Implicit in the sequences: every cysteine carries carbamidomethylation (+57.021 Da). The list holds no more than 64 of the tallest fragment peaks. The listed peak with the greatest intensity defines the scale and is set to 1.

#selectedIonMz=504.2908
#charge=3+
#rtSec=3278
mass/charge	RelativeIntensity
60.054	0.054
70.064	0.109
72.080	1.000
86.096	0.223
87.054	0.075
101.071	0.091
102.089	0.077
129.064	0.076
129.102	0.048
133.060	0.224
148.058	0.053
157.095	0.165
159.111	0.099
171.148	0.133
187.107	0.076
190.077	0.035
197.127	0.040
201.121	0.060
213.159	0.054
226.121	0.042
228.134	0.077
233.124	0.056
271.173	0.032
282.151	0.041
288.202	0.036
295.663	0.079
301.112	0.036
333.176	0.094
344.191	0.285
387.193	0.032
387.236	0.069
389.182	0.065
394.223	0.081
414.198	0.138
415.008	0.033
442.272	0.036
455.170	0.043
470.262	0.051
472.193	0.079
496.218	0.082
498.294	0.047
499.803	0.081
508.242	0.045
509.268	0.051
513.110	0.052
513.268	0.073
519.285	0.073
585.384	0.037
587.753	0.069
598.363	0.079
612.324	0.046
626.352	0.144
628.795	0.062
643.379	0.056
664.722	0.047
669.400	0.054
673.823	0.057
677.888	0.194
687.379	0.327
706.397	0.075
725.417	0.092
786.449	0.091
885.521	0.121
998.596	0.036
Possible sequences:
1. VGAGDIIVVPADTKR (confidence 0.99)
PTMs: none
Chemical formula: C66H115N19O21
Calculated monoisotopic mass: 1509.8515 Da
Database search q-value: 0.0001
Protein: Conserved protein, contains double-stranded beta-helix domain (HFX_5143, I3R9R7)
Protein positions: 70-84
Peak assignments:
  70.064 imm. P
  72.080 imm. V
  86.096 imm. L/I
  101.071 internal GA-CO
  129.064 internal GA
  129.102 a2
  157.095 b2
  197.127 internal VP
  213.159 internal IV
  228.134 b3
  295.663 y5 2+
  301.112 internal GAGD
  344.191 y6 2+
  387.236 y3-NH3
  498.294 p-H2O 3+
  499.803 y9 2+
  513.268 b6
  519.285 y4
  626.352 b7
  677.888 y13 2+
  687.379 y6
  706.397 y14 2+
  725.417 b8
  786.449 y7
  885.521 y8
  998.596 y9

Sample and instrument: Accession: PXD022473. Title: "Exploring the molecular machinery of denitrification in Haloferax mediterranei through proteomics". Derived from Haloferax mediterranei ATCC 33500. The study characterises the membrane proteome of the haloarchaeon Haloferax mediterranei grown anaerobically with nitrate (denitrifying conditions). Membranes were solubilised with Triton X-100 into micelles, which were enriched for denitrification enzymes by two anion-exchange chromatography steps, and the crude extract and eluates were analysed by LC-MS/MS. Digestion of the proteins employed trypsin. Note that fragmentation was by CID.